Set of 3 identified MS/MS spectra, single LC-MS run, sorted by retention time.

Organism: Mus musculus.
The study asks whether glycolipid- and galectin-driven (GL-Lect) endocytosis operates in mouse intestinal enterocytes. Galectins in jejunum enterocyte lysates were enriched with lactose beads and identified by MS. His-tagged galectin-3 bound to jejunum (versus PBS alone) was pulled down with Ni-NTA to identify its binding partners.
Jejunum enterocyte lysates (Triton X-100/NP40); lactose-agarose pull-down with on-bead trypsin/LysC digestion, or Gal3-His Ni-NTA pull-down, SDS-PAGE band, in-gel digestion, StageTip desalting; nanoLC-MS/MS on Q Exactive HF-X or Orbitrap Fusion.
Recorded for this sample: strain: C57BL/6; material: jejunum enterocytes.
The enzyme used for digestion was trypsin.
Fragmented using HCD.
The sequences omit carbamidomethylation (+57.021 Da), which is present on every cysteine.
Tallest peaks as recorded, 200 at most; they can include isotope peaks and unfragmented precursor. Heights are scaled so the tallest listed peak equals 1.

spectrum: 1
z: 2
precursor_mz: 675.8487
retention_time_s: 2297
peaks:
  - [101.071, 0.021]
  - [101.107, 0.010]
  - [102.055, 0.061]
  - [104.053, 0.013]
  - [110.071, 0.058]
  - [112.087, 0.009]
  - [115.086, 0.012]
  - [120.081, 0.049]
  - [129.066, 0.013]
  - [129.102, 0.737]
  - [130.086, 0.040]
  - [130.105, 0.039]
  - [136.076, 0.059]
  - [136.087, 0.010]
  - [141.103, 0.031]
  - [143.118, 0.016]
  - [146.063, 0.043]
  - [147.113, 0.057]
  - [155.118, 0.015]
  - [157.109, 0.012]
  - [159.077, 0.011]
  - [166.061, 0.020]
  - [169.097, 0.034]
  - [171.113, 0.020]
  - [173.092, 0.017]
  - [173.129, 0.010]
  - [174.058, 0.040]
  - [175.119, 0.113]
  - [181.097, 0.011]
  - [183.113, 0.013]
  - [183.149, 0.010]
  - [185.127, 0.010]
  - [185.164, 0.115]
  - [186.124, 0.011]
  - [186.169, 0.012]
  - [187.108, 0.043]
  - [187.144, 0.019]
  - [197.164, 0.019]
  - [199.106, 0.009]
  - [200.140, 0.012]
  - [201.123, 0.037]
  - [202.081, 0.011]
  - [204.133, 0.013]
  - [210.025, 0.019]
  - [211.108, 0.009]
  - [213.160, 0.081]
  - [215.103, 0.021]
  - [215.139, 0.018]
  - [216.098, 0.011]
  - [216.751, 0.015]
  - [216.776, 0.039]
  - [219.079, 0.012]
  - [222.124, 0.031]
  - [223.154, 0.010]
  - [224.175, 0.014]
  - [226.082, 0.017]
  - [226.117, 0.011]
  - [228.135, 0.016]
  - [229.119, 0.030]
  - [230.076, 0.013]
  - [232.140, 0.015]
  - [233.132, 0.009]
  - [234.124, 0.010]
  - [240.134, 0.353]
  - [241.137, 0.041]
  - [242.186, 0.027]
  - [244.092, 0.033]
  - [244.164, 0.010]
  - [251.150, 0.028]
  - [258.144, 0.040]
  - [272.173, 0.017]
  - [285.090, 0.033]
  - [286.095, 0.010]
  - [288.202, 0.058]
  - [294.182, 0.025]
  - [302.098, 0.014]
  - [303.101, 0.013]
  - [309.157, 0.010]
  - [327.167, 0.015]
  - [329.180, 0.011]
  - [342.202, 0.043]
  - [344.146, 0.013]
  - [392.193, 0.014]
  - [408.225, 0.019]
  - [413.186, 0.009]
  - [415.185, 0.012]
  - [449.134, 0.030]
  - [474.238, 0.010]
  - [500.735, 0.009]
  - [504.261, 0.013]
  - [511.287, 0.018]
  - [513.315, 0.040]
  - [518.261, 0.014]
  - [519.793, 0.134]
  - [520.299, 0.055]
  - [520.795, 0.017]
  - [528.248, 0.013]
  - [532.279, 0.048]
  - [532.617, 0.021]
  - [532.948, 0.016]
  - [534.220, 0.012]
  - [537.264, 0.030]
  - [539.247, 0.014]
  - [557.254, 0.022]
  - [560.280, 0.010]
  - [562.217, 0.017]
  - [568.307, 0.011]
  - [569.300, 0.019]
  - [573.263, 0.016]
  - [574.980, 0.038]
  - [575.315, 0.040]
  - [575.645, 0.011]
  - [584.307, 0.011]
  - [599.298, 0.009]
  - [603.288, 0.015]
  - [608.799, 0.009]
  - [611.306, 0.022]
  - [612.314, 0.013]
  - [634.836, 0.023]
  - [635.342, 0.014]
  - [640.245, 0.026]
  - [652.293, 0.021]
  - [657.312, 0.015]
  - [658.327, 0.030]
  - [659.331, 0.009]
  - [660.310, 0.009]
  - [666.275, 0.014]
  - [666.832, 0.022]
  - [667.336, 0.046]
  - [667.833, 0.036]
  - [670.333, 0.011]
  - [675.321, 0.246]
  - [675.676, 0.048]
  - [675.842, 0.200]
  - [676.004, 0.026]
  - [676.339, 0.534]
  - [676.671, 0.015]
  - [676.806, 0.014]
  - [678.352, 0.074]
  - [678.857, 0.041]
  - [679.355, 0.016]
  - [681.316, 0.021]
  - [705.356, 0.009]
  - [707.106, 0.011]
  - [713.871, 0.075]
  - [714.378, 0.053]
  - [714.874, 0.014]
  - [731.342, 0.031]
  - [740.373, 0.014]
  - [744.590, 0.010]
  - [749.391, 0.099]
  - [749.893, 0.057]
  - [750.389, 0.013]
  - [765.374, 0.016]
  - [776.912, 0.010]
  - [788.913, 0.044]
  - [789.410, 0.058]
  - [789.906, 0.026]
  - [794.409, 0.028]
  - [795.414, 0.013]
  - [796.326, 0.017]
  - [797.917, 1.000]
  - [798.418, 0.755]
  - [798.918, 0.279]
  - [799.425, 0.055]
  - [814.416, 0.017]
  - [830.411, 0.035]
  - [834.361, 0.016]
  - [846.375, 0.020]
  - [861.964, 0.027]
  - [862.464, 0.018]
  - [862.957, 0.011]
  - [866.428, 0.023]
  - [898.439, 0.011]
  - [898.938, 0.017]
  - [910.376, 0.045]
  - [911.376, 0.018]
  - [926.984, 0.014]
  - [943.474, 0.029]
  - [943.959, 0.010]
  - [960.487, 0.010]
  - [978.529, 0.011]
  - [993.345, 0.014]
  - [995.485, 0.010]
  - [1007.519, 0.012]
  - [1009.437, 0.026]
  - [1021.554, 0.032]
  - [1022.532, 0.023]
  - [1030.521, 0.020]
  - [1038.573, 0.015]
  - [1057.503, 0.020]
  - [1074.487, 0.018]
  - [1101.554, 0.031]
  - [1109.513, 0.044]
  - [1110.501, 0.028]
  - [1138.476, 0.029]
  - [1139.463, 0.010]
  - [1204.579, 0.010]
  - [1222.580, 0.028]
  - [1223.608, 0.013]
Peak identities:
101.107,a1
102.055,immonium E
120.081,immonium F
129.102,y1-H2O
130.086,y1-NH3
130.105,y1-H2O 13C
147.113,y1
224.175,b2-H2O
242.186,b2
294.182,y2
408.225,y3
537.264,y4
568.307,b5-H2O
569.300,b5-NH3
603.288,y10-NH3++
652.293,y5
666.832,parent-H2O++
667.336,parent-NH3++
667.833,parent-NH3++ 13C
765.374,y6
814.416,b7
866.428,y7
943.474,b8
995.485,y8
1057.503,b9
1109.513,y9
1204.579,b10
1222.580,y10
Proposed peptide: KLNETLDENFK 90%

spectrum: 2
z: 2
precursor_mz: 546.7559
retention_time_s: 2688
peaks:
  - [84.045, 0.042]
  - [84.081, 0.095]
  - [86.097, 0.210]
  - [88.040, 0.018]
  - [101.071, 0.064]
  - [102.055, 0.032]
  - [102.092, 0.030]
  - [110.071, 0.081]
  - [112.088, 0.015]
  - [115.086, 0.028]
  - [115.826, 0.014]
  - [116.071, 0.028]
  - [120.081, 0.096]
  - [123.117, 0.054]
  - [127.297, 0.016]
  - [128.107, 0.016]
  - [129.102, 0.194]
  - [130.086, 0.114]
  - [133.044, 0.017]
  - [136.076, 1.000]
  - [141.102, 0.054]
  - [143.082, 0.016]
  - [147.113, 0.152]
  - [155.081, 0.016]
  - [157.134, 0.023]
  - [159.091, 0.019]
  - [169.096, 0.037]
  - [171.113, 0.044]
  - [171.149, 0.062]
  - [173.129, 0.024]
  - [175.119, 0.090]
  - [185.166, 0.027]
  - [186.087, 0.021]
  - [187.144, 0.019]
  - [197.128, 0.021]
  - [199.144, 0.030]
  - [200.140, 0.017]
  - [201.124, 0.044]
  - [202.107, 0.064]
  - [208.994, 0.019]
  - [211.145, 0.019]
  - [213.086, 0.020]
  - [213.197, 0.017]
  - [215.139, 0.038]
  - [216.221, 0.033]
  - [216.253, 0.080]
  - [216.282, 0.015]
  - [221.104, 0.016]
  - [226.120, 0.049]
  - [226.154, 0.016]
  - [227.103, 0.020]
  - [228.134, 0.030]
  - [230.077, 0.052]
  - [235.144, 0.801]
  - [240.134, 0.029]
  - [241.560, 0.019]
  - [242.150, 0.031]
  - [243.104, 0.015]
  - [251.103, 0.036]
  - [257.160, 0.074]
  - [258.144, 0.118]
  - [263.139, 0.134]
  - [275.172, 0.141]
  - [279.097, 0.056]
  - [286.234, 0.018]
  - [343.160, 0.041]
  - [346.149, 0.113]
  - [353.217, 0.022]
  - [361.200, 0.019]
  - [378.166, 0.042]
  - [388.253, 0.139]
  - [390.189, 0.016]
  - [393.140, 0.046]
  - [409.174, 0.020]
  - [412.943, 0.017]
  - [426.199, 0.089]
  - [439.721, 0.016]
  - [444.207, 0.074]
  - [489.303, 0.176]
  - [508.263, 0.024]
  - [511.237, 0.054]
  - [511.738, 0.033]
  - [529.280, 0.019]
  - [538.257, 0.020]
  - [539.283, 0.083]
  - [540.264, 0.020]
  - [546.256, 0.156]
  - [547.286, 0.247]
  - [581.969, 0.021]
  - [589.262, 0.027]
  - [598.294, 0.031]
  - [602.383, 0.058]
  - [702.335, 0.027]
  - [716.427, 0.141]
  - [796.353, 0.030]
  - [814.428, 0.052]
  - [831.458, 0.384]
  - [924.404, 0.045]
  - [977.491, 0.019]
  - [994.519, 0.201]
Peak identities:
84.045,immonium Q-NH3
101.071,immonium Q
112.088,immonium R-NH3
120.081,immonium F
133.044,immonium C(cam)
141.102,a2
159.091,immonium W
169.096,b2
175.119,y1
361.200,y2
508.263,y3
511.237,y7++
511.738,y7++ 13C
796.353,y5
924.404,y6
Proposed peptide: APQCQFWR 90%
Probably mixed in: VYDNLTLQK/2 at m/z 547.30, with y1 147.113, b2 263.139, y2 275.172, b3 378.166, y3 388.253, y4 489.303, y5 602.383, y6 716.427, y7 831.458, y8 994.519

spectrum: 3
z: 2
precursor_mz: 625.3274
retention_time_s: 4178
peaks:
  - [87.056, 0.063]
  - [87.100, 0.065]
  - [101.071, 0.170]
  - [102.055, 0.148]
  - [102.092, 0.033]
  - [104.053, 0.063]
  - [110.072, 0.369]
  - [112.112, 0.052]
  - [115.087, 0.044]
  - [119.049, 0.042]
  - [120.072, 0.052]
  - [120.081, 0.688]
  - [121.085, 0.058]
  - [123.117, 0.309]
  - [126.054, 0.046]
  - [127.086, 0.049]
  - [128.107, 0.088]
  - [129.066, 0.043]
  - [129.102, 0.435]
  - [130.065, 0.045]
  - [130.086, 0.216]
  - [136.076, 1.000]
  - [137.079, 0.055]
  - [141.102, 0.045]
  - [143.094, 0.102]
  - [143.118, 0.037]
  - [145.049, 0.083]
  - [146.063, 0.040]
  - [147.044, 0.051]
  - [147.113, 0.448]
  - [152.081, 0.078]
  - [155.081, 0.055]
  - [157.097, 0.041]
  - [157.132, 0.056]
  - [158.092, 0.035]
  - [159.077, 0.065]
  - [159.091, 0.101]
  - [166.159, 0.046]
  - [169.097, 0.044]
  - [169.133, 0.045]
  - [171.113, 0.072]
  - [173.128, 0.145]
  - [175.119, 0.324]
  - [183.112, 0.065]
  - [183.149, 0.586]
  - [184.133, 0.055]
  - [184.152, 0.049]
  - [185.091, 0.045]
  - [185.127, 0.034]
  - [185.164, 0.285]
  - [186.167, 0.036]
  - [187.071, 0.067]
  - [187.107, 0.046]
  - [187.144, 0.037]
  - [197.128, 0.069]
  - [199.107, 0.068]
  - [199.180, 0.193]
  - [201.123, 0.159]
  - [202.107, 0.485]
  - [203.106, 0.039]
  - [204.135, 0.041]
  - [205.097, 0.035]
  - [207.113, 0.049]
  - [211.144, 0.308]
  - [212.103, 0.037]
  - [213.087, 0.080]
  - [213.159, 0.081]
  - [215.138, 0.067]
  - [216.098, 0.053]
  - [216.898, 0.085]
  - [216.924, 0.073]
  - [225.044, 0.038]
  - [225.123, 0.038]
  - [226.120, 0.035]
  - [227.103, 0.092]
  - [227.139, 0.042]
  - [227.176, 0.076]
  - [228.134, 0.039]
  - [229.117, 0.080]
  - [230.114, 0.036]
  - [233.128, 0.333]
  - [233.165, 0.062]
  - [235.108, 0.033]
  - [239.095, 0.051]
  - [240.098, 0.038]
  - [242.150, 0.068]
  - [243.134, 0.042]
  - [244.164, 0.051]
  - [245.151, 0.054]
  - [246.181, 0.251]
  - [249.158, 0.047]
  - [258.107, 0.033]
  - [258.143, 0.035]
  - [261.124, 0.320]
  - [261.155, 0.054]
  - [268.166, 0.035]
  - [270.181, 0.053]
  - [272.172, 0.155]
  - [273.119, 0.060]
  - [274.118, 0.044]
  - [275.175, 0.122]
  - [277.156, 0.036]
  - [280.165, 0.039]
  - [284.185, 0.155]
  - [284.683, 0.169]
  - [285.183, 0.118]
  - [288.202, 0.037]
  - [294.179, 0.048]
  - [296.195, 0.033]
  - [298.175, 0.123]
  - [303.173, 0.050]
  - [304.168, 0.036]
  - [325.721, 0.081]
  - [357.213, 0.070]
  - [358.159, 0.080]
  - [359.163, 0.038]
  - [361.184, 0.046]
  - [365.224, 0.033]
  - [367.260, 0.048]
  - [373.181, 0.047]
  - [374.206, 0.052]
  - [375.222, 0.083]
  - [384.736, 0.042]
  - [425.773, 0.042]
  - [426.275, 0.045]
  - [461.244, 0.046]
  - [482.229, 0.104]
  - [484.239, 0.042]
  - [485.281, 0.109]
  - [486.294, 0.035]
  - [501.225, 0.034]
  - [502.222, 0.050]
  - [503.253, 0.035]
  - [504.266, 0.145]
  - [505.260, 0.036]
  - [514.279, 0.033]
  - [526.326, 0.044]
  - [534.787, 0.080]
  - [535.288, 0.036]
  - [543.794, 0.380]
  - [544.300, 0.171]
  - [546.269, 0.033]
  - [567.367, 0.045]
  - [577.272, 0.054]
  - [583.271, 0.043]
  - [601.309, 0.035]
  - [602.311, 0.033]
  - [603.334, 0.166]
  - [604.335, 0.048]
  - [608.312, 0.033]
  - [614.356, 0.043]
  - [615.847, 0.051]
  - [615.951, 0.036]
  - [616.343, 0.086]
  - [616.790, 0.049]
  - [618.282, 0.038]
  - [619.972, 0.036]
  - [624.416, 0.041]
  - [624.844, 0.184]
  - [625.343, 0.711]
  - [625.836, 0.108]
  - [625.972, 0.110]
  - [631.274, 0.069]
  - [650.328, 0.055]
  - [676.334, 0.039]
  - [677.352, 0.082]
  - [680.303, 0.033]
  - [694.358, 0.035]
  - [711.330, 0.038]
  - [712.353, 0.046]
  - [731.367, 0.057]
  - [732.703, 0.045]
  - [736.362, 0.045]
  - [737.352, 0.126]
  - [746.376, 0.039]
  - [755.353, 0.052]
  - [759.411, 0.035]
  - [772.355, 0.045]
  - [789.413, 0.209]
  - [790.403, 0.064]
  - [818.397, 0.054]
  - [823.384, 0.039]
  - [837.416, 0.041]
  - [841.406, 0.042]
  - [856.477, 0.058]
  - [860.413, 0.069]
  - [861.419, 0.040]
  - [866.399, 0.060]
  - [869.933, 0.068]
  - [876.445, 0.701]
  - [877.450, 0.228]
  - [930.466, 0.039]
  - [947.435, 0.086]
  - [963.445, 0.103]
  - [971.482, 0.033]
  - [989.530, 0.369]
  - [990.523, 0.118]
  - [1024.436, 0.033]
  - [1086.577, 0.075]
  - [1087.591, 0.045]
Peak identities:
102.055,immonium E
129.102,y1-H2O
130.086,y1-NH3
136.076,immonium Y
137.079,immonium Y 13C
147.113,y1
159.091,immonium W
233.128,a2
246.181,y2
261.124,b2
280.165,int PLS-H2O
298.175,int PLS
357.213,y3-H2O
358.159,int VEE
359.163,int VEE 13C
374.206,b3
375.222,y3
461.244,b4
504.266,y4
534.787,y9-H2O++
535.288,y9-H2O++ 13C
543.794,y9++
544.300,y9++ 13C
603.334,y5
604.335,y5 13C
789.413,y6
876.445,y7
877.450,y7 13C
989.530,y8
1086.577,y9
Proposed peptide: YPLSWVEEVK 99%